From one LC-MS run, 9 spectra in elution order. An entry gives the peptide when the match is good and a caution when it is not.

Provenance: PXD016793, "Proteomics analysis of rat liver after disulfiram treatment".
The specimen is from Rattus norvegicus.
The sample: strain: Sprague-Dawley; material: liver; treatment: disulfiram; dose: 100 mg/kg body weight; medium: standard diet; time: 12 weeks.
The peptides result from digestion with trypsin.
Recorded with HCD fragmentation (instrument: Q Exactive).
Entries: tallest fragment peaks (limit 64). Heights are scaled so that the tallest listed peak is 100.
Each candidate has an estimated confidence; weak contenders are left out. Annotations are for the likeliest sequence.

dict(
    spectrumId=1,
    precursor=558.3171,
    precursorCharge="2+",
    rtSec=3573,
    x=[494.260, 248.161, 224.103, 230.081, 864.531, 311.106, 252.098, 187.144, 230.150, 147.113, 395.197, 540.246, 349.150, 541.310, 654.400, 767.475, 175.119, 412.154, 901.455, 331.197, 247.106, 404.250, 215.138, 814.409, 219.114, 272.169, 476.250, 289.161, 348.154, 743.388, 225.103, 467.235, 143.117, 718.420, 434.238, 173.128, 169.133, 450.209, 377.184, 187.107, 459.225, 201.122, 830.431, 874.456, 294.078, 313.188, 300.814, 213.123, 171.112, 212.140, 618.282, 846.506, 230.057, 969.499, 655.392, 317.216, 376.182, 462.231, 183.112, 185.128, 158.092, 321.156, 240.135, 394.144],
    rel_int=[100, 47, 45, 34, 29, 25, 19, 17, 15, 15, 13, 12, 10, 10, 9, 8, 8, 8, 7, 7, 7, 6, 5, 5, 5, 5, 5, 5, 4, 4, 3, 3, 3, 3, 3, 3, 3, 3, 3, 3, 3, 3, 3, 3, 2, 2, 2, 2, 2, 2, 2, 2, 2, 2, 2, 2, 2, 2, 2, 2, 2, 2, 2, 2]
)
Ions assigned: 147.113 = y1, 224.103 = a3, 252.098 = b3, 317.216 = y3, 321.156 = a4, 349.150 = b4, 404.250 = y4, 434.238 = a5, 462.231 = b5, 476.250 = b10-H2O^2, 541.310 = y5, 654.400 = y6, 767.475 = y7, 846.506 = y8-H2O, 864.531 = y8, 969.499 = b10
Sequence: N(-17.03)GPPIIHSGIK 70%

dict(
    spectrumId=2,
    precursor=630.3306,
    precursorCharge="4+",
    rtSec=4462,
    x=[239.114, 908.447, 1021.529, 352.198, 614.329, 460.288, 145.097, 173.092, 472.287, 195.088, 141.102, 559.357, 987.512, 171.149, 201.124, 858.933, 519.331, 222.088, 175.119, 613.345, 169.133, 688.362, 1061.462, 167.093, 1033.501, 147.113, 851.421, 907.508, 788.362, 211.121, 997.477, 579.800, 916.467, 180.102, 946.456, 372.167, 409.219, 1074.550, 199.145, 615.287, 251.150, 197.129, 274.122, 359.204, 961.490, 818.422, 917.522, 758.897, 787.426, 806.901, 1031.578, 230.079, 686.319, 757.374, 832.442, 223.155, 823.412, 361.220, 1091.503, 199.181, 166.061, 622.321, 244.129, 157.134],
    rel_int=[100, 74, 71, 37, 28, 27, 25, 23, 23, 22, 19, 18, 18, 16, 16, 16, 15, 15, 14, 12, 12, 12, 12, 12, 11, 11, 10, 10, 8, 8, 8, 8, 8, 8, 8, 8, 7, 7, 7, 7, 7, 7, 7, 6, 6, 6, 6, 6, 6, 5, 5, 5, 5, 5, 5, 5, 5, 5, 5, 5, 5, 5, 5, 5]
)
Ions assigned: 175.119 = y1, 361.220 = y3, 460.288 = y4, 559.357 = y5, 907.508 = y8
Sequence: K(+57.02)PVTEFATC(+57.02)HLAQAPNHVVVSR 20% or KPVTEFATC(+57.02)H(+57.02)LAQAPNHVVVSR 10%

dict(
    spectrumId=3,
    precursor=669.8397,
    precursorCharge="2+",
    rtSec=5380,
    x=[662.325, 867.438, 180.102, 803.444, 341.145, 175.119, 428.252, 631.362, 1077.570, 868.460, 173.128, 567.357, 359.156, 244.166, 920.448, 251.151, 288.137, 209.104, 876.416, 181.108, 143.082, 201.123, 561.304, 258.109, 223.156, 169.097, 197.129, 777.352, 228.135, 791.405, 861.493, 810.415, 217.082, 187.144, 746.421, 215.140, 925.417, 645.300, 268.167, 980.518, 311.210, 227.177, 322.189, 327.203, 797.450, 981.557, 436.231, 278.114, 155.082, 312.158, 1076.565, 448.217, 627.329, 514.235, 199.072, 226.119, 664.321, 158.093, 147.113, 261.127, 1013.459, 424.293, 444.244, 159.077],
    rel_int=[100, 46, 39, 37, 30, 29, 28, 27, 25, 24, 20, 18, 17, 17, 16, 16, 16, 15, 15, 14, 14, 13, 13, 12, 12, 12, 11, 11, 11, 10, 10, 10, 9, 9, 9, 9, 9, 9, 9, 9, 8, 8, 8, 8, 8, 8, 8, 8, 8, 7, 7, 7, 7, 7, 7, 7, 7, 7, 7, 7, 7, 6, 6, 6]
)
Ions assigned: 143.082 = b2, 158.093 = y1-NH3, 175.119 = y1, 258.109 = b3, 341.145 = b4-H2O, 359.156 = b4, 810.415 = y6, 867.438 = y7, 980.518 = y8
Sequence: AADTIGYPVM(+31.99)IR 85%
PTMs: dioxidation on M10 | Intensity explained: 19% | Bond coverage: 6 of 11

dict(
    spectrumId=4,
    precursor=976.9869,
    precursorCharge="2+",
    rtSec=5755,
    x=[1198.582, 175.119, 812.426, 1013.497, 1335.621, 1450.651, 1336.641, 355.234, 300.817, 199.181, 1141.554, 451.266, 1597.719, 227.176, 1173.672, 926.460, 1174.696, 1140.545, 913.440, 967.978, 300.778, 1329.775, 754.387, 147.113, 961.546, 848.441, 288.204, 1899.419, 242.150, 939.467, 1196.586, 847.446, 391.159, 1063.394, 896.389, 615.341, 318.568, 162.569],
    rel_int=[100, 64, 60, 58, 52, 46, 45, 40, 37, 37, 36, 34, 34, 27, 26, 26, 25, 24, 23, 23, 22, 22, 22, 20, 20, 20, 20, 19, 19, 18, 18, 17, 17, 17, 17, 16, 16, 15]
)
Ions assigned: 175.119 = y1, 199.181 = a2, 227.176 = b2, 242.150 = int. LQ, 288.204 = y2, 355.234 = b3, 391.159 = int. QFD, 451.266 = y3, 754.387 = b6, 812.426 = y6, 926.460 = y7, 939.467 = b8, 967.978 = parent-NH3^2, 1013.497 = y8, 1140.545 = b10, 1141.554 = y9, 1198.582 = y10, 1335.621 = y11, 1450.651 = y12, 1597.719 = y13
Sequence: LLQFDHGQSNPTYYIR isolated at M+1 99%
PTMs: none | Intensity explained: 66% | Bond coverage: 12 of 15

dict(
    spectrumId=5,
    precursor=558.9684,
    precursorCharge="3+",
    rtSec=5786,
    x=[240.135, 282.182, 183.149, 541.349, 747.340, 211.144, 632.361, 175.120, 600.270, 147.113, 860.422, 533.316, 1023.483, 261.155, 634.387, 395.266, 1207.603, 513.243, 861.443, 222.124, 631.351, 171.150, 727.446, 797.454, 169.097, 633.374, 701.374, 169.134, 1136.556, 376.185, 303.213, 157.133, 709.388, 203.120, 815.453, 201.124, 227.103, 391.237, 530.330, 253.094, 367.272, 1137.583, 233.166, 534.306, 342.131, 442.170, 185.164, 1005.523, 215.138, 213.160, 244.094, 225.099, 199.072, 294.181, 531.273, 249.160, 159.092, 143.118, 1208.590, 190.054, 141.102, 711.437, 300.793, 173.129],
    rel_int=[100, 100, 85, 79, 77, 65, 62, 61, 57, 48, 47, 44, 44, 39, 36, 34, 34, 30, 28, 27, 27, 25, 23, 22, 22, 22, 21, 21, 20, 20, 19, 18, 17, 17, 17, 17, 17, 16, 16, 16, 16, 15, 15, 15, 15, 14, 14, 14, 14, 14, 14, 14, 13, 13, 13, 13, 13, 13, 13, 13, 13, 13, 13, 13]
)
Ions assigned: 147.113 = y1, 169.097 = b3-H2O^2, 240.135 = b2-H2O, 261.155 = y2, 282.182 = int. PLA, 376.185 = y3, 395.266 = int. PLAL, 513.243 = y4, 600.270 = y5, 634.387 = b6-H2O, 709.388 = y12^2, 747.340 = y6, 797.454 = b7-H2O, 815.453 = b7, 860.422 = y7, 1023.483 = y8, 1136.556 = y9, 1207.603 = y10
Sequence: EKPLALYIFSHN(+0.98)NK 90% or EKPLALYIFSHNN(+0.98)K 5%
PTMs: deamidation on N12 | Intensity explained: 42% | Bond coverage: 11 of 13

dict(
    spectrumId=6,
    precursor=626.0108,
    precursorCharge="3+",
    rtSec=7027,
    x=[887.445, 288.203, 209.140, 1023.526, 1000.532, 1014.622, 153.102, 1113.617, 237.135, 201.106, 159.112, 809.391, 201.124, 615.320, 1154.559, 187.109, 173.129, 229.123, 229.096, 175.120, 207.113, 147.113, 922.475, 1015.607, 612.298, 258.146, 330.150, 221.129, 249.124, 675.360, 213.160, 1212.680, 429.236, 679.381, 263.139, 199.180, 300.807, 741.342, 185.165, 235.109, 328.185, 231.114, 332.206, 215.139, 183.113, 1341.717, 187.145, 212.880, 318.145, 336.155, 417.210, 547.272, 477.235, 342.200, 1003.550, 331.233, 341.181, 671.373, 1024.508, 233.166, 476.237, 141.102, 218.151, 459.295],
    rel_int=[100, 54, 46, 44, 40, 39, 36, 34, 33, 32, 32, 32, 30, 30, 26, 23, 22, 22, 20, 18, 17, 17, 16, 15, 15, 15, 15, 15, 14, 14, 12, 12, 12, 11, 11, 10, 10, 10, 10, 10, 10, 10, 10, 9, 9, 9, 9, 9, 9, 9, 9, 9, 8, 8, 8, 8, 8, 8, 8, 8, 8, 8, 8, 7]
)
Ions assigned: 147.113 = y1, 159.112 = a2, 187.109 = b2, 258.146 = y2-H2O, 318.145 = int. SFT-H2O, 328.185 = int. VEV, 336.155 = int. SFT, 341.181 = int. PDK, 342.200 = int. EVL, 417.210 = b4-H2O, 429.236 = int. TVEV, 476.237 = y4, 477.235 = int. FTVE, 547.272 = y5, 612.298 = int. PDKAAE, 671.373 = y12^2, 675.360 = y6, 887.445 = y8, 1000.532 = y9, 1113.617 = y10, 1212.680 = y11, 1341.717 = y12
Sequence: VSFTVEVLLPDKAAEEK isolated at M+1 99%
PTMs: none | Intensity explained: 34% | Bond coverage: 10 of 16

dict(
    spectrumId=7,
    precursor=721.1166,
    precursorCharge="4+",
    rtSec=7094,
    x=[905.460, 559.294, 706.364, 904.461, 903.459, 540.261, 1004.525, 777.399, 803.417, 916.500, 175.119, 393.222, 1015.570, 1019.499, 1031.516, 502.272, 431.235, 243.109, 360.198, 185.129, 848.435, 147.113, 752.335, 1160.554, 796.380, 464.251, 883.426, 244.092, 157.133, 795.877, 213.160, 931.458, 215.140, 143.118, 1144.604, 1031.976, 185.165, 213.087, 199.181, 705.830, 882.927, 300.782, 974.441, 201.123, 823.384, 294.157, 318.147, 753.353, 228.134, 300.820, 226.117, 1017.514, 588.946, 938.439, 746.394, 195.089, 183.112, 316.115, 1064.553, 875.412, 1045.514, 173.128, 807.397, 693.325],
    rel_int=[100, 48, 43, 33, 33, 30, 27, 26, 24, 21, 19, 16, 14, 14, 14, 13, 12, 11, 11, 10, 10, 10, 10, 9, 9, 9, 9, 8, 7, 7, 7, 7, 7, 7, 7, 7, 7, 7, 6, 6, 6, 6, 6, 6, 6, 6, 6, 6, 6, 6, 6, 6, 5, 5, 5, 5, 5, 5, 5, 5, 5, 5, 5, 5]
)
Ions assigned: 175.119 = y1, 185.165 = int. LV-CO, 195.089 = b2, 213.087 = int. PD, 213.160 = int. LV, 215.140 = int. TL, 228.134 = int. LN, 243.109 = int. NQ, 244.092 = int. EN, 294.157 = b3, 360.198 = y3, 393.222 = b4, 431.235 = y4, 502.272 = y5, 540.261 = b5, 559.294 = y6, 588.946 = b16^3, 706.364 = y7, 752.335 = b7, 753.353 = b14-NH3^2, 777.399 = y8, 823.384 = b8, 848.435 = y9, 882.927 = b16^2, 883.426 = b16^2 M+1, 905.460 = y10, 1004.525 = y11, 1017.514 = b19^2
Sequence: HGVVM(+15.99)PDANKENTLNQLVGAAFGAAGQR 99%
PTMs: oxidation on M5 | Intensity explained: 58% | Bond coverage: 17 of 27

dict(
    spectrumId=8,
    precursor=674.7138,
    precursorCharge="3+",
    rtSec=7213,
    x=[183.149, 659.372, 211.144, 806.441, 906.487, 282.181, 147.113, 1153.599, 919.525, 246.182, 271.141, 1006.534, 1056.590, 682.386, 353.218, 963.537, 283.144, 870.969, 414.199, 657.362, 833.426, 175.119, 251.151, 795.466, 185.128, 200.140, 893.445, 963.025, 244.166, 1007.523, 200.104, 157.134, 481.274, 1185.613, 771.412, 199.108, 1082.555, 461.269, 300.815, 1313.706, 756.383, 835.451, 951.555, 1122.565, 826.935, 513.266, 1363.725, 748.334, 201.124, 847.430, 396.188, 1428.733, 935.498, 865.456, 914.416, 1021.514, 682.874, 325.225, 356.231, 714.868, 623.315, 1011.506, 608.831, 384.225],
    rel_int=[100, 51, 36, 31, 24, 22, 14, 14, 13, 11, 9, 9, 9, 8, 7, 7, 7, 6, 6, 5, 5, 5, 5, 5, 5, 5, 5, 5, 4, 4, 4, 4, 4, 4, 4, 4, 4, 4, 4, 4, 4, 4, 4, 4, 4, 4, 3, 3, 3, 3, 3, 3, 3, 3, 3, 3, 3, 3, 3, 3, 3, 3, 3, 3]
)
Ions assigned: 147.113 = y1, 157.134 = int. IA-CO, 183.149 = a2, 185.128 = int. IA, 199.108 = int. PT, 200.104 = int. AQ, 211.144 = b2, 246.182 = y2, 251.151 = int. HL, 271.141 = int. AAQ, 282.181 = b3, 325.225 = a4, 353.218 = b4, 356.231 = y3-H2O, 384.225 = int. IAAQ, 414.199 = int. PTSQ, 461.269 = y4, 481.274 = b5, 513.266 = int. PTSQV, 608.831 = b11^2, 657.362 = y11^2, 659.372 = y6, 714.868 = y12^2, 771.412 = y13^2, 806.441 = y7, 826.935 = y14-NH3^2, 835.451 = y14^2, 870.969 = y15^2, 906.487 = y16^2, 919.525 = y8, 963.025 = y17^2, 1056.590 = y9, 1185.613 = y10, 1313.706 = y11, 1363.725 = b12, 1428.733 = y12
Sequence: PIAAQLDKEHLFPTSQVK 90%
PTMs: none | Intensity explained: 76% | Bond coverage: 15 of 17

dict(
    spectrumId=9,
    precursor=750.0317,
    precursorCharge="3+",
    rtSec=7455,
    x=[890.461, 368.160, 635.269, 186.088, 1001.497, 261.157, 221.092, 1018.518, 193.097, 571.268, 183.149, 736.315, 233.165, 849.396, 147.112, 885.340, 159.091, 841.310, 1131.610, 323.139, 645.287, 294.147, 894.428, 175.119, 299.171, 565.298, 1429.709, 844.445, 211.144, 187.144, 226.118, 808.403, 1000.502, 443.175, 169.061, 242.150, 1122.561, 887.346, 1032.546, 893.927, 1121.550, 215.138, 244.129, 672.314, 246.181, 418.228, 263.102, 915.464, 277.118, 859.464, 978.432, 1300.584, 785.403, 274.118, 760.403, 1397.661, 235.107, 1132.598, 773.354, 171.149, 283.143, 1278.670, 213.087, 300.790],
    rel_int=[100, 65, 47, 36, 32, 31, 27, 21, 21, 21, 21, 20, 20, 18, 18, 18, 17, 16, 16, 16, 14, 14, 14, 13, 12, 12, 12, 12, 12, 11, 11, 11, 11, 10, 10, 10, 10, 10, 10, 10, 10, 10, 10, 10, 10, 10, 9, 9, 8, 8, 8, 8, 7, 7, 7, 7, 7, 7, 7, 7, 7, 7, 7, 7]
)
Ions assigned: 147.112 = y1, 277.118 = y2-NH3, 294.147 = y2, 571.268 = y5-CH4SO, 635.269 = y5, 672.314 = y6-CH4SO, 736.315 = y6, 760.403 = b6, 785.403 = y7-CH4SO, 849.396 = y7, 859.464 = b7, 978.432 = y8, 1121.550 = b9, 1122.561 = b9 M+1, 1397.661 = b11
Sequence: IKENFQVFDFELTPEDM(+15.99)K isolated at M+2 99%
PTMs: oxidation on M17 | Intensity explained: 21% | Bond coverage: 9 of 17